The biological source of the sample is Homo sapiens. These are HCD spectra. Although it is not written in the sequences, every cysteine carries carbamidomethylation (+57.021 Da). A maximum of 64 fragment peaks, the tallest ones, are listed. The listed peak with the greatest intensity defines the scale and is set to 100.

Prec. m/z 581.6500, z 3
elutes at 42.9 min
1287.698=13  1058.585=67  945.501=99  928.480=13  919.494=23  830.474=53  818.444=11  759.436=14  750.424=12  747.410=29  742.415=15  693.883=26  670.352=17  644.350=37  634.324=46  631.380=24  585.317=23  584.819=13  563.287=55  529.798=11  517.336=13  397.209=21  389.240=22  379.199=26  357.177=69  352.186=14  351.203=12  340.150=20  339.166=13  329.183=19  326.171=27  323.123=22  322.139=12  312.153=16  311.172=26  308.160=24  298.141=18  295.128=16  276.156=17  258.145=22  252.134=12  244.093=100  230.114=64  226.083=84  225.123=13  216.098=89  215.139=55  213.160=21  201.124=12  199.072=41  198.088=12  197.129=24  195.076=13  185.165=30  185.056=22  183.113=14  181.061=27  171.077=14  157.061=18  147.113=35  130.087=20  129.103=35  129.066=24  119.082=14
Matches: {"NEIVTQIDAQNKLEK": 0.99}
Chemical formula: C74H127N21O27 | Monoisotopic mass: 1741.9210 Da | Intensity explained: 61% | Cleavages seen: 12 of 14 | From protein: AP-3 complex subunit sigma-1 (AP3S1, Q92572) | Location: 135-149 | Protein's organism: Homo sapiens | Precursor neutral mass: 1741.928 Da | Order not fixed by the main ion series: N1-E2, T5-Q6
Fragment matches:
244.093: b2
945.501: y8
216.098: a2
226.083: b2-H2O
357.177: b3
1058.585: y9
230.114: internal TQ
830.474: y7
644.350: y11++
147.113: y1
129.103: y1-H2O
185.165: internal IV-CO
693.883: y12++
631.380: y5
585.317: y10-NH3++
389.240: y3
258.145: y2-H2O
213.160: internal IV
340.150: b3-NH3
130.087: y1-NH3
329.183: a3
276.156: y2
742.415: y6-NH3
759.436: y6
183.113: internal VT-H2O
1287.698: y11
517.336: y4
339.166: b3-H2O
584.819: y10-H2O++
928.480: y8-NH3
201.124: internal VT
750.424: y13++
529.798: y9++